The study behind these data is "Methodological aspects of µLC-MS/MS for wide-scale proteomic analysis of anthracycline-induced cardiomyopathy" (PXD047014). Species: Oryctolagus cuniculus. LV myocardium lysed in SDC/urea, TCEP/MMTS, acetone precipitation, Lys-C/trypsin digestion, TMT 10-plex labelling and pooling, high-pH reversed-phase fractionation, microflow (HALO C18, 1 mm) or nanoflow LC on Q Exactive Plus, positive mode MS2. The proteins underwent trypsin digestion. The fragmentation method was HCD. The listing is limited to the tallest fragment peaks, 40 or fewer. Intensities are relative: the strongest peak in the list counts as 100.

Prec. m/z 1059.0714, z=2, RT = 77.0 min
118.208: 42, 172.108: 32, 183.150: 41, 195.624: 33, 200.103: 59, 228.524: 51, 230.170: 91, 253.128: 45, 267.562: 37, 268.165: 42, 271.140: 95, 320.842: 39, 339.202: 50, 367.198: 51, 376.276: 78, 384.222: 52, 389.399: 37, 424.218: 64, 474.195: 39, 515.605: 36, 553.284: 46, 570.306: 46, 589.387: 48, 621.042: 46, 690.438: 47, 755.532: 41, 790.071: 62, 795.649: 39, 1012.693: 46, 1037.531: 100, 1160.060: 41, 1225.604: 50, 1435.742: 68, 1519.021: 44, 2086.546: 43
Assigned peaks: 376.276 [y1], 589.387 [y3], 690.438 [y4], 1037.531 [y7], 1225.604 [y9], 1435.742 [y11], 200.103 [b2], 271.140 [b3], 384.222 [b4], 253.128 [b3-H2O], 367.198 [b4-NH3], 424.218 [b5-NH3], 172.108 [a2], 268.165 [int GLP], 339.202 [int AGLP], 230.170 [tag ion]
Ranking:
1) QAALGAGLPISTPC(+45.99)TTVNK(+229.16)	99%
Modifications: methylthio (MMTS) blocking on C14 and a TMT 6/10/11-plex tag on K19 | Chemical formula: C88[13C]4H158N23[15N]O28S2 | Share of listed intensity explained: 55% | Organism: Oryctolagus cuniculus | Order not shown by the fragments: Q1-A2, G5-L8, P9-I10, S11-T12, P13-T15, V17-N18